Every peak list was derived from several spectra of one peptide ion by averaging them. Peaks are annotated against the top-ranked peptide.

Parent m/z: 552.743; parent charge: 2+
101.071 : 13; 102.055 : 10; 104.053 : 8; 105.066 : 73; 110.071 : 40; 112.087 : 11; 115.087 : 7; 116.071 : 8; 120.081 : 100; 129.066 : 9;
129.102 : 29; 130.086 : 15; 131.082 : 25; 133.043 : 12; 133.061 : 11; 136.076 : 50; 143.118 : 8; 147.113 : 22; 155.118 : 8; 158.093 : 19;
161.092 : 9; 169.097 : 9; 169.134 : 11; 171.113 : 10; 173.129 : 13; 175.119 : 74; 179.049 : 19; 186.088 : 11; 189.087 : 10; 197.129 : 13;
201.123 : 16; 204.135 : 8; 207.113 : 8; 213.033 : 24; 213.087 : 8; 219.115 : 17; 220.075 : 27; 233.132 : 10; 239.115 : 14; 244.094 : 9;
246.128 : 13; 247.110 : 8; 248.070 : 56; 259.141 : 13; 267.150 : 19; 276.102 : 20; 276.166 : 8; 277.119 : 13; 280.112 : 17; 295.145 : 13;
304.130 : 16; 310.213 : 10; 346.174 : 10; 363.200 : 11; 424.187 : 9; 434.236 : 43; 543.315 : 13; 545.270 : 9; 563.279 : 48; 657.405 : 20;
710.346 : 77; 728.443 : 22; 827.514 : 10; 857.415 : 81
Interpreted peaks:
175.119	y1
276.166	y2
363.200	y3
434.236	y4
563.279	y5
710.346	y6
857.415	y7
248.070	b2
158.093	y1-NH3
259.141	y2-NH3
346.174	y3-NH3
545.270	y5-H2O
220.075	a2
161.092	int ST-CO
189.087	int ST
267.150	int FF-CO
277.119	int FE
295.145	int FF
424.187	int FFE
102.055	immonium E
112.087	immonium R-NH3
120.081	immonium F
133.043	immonium C(cam)
Proposed peptide: SC[Carbamidomethyl]FFEASTR
Probability: 99%
PTMs: carbamidomethylation on C2 | Formula: C47H69N13O16S | Intensity explained: 50% | Bond coverage: 7 of 8 | Protein's organism: Escherichia coli

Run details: Sample: Escherichia coli. MS/MS fragmentation: HCD.